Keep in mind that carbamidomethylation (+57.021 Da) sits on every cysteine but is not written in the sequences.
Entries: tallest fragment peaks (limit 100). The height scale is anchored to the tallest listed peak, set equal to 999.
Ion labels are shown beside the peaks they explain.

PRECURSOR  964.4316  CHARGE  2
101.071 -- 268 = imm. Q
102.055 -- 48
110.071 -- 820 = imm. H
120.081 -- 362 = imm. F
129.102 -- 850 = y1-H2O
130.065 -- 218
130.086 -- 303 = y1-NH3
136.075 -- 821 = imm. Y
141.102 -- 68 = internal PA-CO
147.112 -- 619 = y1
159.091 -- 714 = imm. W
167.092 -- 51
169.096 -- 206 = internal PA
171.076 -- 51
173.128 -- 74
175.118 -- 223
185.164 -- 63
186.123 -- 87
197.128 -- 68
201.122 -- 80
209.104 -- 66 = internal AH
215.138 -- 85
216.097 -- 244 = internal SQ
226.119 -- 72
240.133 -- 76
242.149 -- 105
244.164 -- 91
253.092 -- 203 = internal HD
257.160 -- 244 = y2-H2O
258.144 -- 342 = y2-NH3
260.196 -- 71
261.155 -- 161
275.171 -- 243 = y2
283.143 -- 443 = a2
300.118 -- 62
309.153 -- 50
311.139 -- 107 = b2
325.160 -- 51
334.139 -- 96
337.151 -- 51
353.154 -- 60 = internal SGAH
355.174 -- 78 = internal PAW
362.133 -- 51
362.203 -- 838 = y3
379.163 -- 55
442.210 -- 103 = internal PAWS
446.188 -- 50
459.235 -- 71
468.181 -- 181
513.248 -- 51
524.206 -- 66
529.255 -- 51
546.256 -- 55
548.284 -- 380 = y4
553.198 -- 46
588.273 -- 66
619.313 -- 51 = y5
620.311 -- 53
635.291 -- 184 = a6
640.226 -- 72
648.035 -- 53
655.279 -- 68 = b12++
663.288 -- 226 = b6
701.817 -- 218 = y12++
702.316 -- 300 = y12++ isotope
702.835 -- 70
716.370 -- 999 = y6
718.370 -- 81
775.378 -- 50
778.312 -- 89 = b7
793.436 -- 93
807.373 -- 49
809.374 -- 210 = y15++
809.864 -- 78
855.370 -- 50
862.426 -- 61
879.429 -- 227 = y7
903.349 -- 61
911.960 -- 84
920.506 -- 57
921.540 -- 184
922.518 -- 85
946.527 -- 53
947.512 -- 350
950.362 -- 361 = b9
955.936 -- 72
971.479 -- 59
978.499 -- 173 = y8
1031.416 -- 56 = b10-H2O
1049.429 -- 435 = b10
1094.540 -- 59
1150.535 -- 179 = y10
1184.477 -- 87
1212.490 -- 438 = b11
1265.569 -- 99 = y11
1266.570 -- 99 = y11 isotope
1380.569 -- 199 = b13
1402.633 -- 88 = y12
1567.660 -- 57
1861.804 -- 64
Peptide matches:
- YFSGAHDGDVYPAWSQK, probability 99%
Mods: none
Share of listed intensity explained: 74%
Bonds covered: 12 of 16
Protein: Zinc finger and BTB domain-containing protein 7A (ZBTB7A, O95365)

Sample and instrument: The sample originates from Homo sapiens. The sample: run type: fraction series; strain: MHCC97H; material: cells; health: hepatocellular carcinoma; method: Q Exactive, data-dependent LC-MS/MS. Which fragmentation method? HCD.